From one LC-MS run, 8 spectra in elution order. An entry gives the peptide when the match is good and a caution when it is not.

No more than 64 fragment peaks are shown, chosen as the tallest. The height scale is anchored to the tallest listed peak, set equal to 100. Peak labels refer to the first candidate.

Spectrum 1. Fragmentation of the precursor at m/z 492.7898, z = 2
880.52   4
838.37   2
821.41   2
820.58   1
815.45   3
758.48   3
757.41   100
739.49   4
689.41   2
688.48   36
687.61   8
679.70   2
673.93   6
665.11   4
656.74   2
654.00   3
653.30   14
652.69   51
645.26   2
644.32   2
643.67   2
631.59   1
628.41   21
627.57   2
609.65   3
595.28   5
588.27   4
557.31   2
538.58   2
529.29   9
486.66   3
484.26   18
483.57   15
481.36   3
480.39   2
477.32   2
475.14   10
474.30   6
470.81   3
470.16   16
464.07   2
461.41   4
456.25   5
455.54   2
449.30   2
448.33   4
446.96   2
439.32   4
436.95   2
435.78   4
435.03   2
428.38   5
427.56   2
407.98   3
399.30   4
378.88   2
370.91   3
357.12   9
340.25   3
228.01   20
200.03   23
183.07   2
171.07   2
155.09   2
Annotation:
529.29: y5
628.41: y6 +V
757.41: y7 +E
435.78: y8²⁺ +I
228.01: b2 +NI
357.12: b3 +E
456.25: b4 +V
557.31: b5 +T
739.49: y7-H2O
340.25: b3-NH3
200.03: a2
483.57: parent-H2O²⁺
758.48: y7 M+1
Proposed sequence: NIEVTPALK, probability 99%
Cleavages seen: 5 of 8
Precursor neutral mass: 983.565 Da

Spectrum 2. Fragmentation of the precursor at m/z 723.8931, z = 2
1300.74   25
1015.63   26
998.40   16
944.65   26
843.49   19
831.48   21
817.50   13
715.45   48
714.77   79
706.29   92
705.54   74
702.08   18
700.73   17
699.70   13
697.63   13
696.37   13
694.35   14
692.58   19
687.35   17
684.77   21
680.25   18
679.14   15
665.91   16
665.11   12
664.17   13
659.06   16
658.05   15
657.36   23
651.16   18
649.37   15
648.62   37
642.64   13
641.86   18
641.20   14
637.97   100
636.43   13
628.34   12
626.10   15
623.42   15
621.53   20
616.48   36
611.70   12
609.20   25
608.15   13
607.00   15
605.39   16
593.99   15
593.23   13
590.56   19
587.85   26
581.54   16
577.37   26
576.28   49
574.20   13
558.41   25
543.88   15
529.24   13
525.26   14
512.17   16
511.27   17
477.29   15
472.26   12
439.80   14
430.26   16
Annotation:
430.26: y4
616.48: y6 +GE
715.45: y7 +V
843.49: y8 +K
944.65: y9 +T
1015.63: y10 +A
543.88: y11²⁺ +A
637.97: y13²⁺ +TS
831.48: b9
1300.74: b14
714.77: parent-H2O²⁺
Proposed sequence: GDTSAATKVGELVAK, probability 99%
Cleavages seen: 9 of 14
Precursor neutral mass: 1445.772 Da

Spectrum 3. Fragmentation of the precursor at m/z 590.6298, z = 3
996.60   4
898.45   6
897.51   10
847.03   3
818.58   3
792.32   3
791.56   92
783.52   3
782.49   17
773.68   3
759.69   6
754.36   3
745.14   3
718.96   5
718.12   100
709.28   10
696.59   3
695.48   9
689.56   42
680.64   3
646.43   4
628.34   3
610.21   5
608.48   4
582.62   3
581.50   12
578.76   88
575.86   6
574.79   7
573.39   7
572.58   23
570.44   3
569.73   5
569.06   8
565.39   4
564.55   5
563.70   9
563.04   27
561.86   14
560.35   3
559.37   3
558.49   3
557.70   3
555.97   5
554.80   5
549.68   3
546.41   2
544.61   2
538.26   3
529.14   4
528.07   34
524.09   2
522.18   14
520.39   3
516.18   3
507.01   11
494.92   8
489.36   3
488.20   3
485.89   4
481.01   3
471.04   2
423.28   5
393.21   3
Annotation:
608.48: y5
695.48: y6 +S
782.49: y7 +S
897.51: y8 +D
996.60: y9 +V
563.04: y10²⁺ +K
689.56: y13²⁺ +PGV
718.12: y14²⁺ +G
791.56: y15²⁺ +M[Oxidation]
528.07: y15³⁺
561.86: y16³⁺ +T
393.21: b4
646.43: b7 +PGV
494.92: b10²⁺ +KVD
696.59: y6 M+1
783.52: y7 M+1
898.45: y8 M+1
Proposed sequence: STM[Oxidation]GPGVKVDSSTFNVK, probability 99%
Cleavages seen: 10 of 16
Precursor neutral mass: 1768.868 Da

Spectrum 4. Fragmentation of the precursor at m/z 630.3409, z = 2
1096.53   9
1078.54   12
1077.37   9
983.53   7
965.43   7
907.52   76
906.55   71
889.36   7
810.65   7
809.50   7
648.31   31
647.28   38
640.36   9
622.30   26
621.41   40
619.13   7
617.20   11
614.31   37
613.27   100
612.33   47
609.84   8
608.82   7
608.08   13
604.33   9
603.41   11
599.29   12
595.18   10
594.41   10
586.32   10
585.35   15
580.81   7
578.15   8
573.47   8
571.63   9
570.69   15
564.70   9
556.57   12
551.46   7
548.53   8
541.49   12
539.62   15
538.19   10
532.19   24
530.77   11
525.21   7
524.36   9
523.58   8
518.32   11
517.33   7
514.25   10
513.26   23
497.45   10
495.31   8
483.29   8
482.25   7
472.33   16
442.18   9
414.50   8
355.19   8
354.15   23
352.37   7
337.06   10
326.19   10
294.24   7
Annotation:
613.27: y7
809.50: y9 +PV
906.55: y10 +P
354.15: b4
647.28: b7 +PPV
442.18: y5-NH3
538.19: y6-H2O
889.36: y10-NH3
337.06: b4-NH3
326.19: a4
621.41: parent-H2O²⁺
614.31: y7 M+1
Proposed sequence: ANPAPPVGPALGQA, probability 45%
Precursor neutral mass: 1258.667 Da

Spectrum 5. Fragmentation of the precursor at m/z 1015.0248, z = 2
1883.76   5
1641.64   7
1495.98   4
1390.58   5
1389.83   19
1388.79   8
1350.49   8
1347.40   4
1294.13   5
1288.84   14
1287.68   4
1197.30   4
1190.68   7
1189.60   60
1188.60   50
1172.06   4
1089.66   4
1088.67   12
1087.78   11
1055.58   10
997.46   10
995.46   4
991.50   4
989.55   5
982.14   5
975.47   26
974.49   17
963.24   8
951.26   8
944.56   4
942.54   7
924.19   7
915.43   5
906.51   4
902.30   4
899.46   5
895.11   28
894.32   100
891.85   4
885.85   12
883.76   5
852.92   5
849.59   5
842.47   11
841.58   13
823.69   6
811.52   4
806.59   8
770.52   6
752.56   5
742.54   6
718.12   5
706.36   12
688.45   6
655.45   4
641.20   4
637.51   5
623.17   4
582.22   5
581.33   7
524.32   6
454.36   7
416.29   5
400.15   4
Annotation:
416.29: y4
974.49: y9
1087.78: y10 +L
1188.60: y11 +T
1287.68: y12 +V
1388.79: y13 +T
894.32: y17²⁺
742.54: b7
841.58: b8 +V
942.54: b9 +T
1055.58: b10 +L
524.32: b5-H2O
Proposed sequence: EIPSDVTVTLNDNNTVAVK, probability 90%
Cleavages seen: 7 of 18
Precursor neutral mass: 2028.035 Da

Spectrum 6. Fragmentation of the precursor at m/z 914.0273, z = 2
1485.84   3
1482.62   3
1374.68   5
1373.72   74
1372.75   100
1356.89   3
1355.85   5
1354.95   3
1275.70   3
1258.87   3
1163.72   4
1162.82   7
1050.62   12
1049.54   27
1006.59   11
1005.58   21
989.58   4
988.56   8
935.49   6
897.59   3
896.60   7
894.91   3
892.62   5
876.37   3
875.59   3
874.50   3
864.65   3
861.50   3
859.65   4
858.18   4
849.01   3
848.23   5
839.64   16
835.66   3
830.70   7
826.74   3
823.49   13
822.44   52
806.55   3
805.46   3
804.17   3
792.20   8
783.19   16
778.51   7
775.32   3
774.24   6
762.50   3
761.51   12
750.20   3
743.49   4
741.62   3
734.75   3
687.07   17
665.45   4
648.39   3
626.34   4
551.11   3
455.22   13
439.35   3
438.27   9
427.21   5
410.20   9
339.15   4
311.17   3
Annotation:
626.34: y6
822.44: y8 +PV
935.49: y9 +I
1049.54: y10 +N
1275.70: y12 +LI
1372.75: y13 +P
687.07: y13²⁺
1485.84: y14 +L
743.49: y14²⁺
455.22: b5
665.45: b7 +PL
778.51: b8 +I
892.62: b9 +N
1005.58: b10 +I
1258.87: b13 +PVG
805.46: y8-NH3
438.27: b5-NH3
648.39: b7-NH3
761.51: b8-NH3
874.50: b9-H2O
988.56: b10-NH3
427.21: a5
439.35: b5-NH3 M+1
762.50: b8-NH3 M+1
823.49: y8 M+1
989.58: b10-NH3 M+1
1006.59: b10 M+1
1050.62: y10 M+1
1373.72: y13 M+1
Proposed sequence: VGNALPLINIPVGTVVHN, probability 99%
Cleavages seen: 9 of 17
Precursor neutral mass: 1826.040 Da

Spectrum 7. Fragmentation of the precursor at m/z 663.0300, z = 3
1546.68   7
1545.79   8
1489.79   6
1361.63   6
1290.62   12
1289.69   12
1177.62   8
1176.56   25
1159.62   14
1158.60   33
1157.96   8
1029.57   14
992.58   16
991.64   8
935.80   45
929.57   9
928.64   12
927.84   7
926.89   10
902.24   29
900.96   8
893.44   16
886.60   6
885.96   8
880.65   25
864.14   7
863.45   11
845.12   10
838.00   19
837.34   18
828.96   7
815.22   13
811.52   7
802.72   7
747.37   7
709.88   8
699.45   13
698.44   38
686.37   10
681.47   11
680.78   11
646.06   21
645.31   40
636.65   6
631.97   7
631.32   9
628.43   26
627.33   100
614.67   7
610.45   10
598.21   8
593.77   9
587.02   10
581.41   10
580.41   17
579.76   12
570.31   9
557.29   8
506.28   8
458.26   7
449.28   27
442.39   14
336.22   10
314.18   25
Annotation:
314.18: y3 +PVV
442.39: y4 +K
570.31: y5 +Q
627.33: y6 +G
698.44: y7 +A
811.52: y8 +I
587.02: y11²⁺ +LTF
902.24: y17²⁺
458.26: b5
557.29: b6 +V
686.37: b7 +E
1029.57: b10 +ELT
1176.56: b11 +F
1289.69: b12 +I
645.31: b12²⁺
680.78: b13²⁺ +A
1545.79: b15 +GQ
837.34: b16²⁺ +K
885.96: b17²⁺ +P
935.80: b18²⁺ +V
610.45: y6-NH3
506.28: b10-H2O²⁺
1158.60: b11-H2O
579.76: b11-H2O²⁺
893.44: y17-NH3²⁺ or y17-H2O²⁺
628.43: y6 M+1
699.45: y7 M+1
1159.62: b11-H2O M+1
1177.62: b11 M+1
1290.62: b12 M+1
1546.68: b15 M+1
Proposed sequence: AIDSAVEELTFIAGQKPVV, probability 99%
Cleavages seen: 14 of 18
Precursor neutral mass: 1986.068 Da

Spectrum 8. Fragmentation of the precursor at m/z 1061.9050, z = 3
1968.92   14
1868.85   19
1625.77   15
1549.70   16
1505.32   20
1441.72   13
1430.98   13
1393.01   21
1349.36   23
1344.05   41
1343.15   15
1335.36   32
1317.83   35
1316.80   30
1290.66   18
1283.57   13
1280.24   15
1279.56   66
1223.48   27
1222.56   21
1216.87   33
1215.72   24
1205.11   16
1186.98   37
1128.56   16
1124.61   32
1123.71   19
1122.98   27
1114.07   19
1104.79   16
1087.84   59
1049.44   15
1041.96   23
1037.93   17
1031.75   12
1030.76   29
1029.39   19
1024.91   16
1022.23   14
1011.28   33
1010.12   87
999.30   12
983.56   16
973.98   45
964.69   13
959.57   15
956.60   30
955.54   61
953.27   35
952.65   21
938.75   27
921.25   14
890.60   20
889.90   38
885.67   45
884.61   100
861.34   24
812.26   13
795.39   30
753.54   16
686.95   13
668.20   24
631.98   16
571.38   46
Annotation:
571.38: y5
884.61: y8 +GQK
955.54: y9 +A
1215.72: y11 +FI
1316.80: y12 +T
1030.76: y19²⁺
1122.98: y21²⁺ +AI
1186.98: y22²⁺ +K
1279.56: y24²⁺ +NA
1343.15: y25²⁺ +Q
1393.01: y26²⁺ +V
952.65: y27³⁺ +A
1010.12: y29³⁺ +GD
812.26: b9
1124.61: b12 +KAI
1625.77: b17
1968.92: b20 +ELT
795.39: b9-NH3
983.56: a11
1114.07: y21-NH3²⁺ or y21-H2O²⁺
1222.56: y23²⁺ or b13-NH3
1505.32: b30²⁺ or y29-H2O²⁺
885.67: y8 M+1
956.60: y9 M+1
Proposed sequence: GVGDAVQNAKAIDSAVEELTFIAGQKPVVTR, probability 99%
Cleavages seen: 14 of 30
Precursor neutral mass: 3182.693 Da

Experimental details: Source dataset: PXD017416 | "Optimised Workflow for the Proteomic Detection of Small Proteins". Experimental condition: organism: Bacillus subtilis; strain: 168 trp+; material: cells; extract: Arg-C digest; method: LTQ Orbitrap Elite, CID. Fragmentation method: CID. Fragment tolerance: 0.5 m/z.